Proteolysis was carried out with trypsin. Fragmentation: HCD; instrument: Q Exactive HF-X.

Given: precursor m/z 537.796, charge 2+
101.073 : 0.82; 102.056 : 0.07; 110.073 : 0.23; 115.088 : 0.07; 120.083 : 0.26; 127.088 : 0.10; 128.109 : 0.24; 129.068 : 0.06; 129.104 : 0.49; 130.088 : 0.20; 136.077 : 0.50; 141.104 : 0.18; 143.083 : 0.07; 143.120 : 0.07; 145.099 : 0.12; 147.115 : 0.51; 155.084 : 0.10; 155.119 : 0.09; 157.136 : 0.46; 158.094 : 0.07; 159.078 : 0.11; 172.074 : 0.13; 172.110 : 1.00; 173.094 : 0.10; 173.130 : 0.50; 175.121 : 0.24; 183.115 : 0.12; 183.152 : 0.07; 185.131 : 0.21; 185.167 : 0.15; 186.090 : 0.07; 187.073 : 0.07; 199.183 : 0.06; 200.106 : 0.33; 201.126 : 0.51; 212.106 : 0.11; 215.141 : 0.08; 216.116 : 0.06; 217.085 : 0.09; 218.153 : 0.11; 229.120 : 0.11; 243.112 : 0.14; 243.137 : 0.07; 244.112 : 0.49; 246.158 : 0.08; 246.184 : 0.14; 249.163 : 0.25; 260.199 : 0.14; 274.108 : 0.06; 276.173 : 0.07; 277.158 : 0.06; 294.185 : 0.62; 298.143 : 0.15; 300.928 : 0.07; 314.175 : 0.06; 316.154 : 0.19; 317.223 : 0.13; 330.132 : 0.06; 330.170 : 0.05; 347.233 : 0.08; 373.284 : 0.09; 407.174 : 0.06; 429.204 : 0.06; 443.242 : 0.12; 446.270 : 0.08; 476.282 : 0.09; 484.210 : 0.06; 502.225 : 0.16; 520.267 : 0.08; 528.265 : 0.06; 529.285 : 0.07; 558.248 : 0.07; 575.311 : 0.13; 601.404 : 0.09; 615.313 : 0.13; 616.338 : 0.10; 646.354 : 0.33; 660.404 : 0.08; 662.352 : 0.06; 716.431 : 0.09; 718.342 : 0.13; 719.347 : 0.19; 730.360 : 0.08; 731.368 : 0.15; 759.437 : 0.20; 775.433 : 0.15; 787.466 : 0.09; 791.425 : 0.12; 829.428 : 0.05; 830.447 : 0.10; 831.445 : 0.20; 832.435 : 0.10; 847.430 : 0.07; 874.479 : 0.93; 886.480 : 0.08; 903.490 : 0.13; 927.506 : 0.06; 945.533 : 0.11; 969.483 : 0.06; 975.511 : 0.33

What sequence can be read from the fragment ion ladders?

Precursor (2+) at m/z 537.796: neutral mass 1073.577 Da.

For the y series, read from the C-terminus and start from water plus a proton (19.018):
y1 147.115: +128.097 = K
y2 218.153: +71.038 = A
y3 317.223: +99.070 = V
y4 446.270: +129.047 = E
y5 575.311: +129.041 = E
y6 646.354: +71.043 = A
y7 759.437: +113.083 = L/I
y9 975.511: +216.074 = possibly C + L/I, or D + T, or E + S (order not shown)
From the last y ion to the whole peptide (MH+): 99.07 = V

In the b series, reading runs from the N-terminus and begins at a proton (1.007):
b2 201.126: +200.119 = possibly L/I + S, or T + V (order not shown)
b3 316.154: +115.028 = D

Between the cleavages of b 201.126 and y 975.511, by the precursor mass: 101.04 = T

Record: peptide VTDLAEEVAK, matched; mass 1073.560 Da, calculated. The ladders do not distinguish L from I.

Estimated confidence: 99%
Fragment ions:
- y(1), 147.115
- y(2), 218.153
- y(3), 317.223
- y(4), 446.270
- y(5), 575.311
- y(6), 646.354
- y(7), 759.437
- y(9), 975.511
- b(2), 201.126
- b(3), 316.154
- y(1)-H2O, 129.104
- y(1)-NH3, 130.088
- b(2)-H2O, 183.115
- b(3)-H2O, 298.143
- a(2), 173.130
- prec-NH3²⁺, 529.285
- imm. E, 102.056
Probable second peptide in the scan: ATQDALESLK (2+), giving b(2) 173.094, y(2) 260.199, y(3) 347.233, y(6) 660.404, y(7) 775.433, y(8) 903.490